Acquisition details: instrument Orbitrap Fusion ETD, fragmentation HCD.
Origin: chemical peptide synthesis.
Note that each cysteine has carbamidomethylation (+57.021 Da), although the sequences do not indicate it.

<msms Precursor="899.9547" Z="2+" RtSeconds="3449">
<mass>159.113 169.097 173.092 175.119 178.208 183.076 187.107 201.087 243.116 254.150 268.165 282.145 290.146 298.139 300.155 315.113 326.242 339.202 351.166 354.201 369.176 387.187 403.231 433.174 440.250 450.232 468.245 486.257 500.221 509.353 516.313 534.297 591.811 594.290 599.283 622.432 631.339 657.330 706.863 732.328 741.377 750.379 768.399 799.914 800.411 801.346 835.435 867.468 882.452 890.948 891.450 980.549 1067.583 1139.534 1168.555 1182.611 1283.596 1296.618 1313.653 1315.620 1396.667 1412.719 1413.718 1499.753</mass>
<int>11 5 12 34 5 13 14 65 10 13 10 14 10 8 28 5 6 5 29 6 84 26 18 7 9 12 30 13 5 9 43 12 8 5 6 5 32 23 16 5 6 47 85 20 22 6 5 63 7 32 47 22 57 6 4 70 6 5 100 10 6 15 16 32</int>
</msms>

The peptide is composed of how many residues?
16 residues in total.

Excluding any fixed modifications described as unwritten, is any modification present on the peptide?
No, none.

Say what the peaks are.
y1 +R at 175.119, y2 +D at 290.146, y3 +L at 403.231, y4 +I at 516.313, y5 +D at 631.339, y6 +H at 768.399, y7 +V at 867.468, y8 +L at 980.549, y9 +S at 1067.583, y9++ at 534.297, y10 +D at 1182.611, y10++ at 591.811, y11 +M at 1313.653, y11++ at 657.330, y12 +V at 1412.719, y12++ at 706.863, y13 +S at 1499.753, y13++ at 750.379, y14++ +V at 799.914, y15++ +A at 835.435, b2 +EA at 201.087, b3 +V at 300.155, b4 +S at 387.187, b5 +V at 486.257, b7 +MD at 732.328, b11 at 1168.555, b12 +D at 1283.596, b13 +I at 1396.667, y11-NH3 at 1296.618, y13-H2O++ at 741.377, b2-H2O at 183.076, b3-H2O at 282.145, b4-H2O at 369.176, b5-H2O at 468.245, b6-H2O at 599.283, b8-H2O at 801.346, a2 at 173.092, parent-H2O++ at 890.948, parent-NH3++ at 891.450, int. VS-CO at 159.113, int. VS-H2O at 169.097, int. VS at 187.107, int. SVMD at 433.174, y14++ isotope at 800.411, y12 isotope at 1413.718

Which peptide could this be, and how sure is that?
EAVSVMDSLVHDILDR
Probability: 99%

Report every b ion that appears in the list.
b2, b3, b4, b5, b7, b11, b12 and b13.

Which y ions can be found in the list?
y1, y2, y3, y4, y5, y6, y7, y8, y9, y10, y11, y12, y13, y14 and y15.

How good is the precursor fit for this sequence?
Calculation gives m/z 899.9538, hence an error of +1.0 ppm.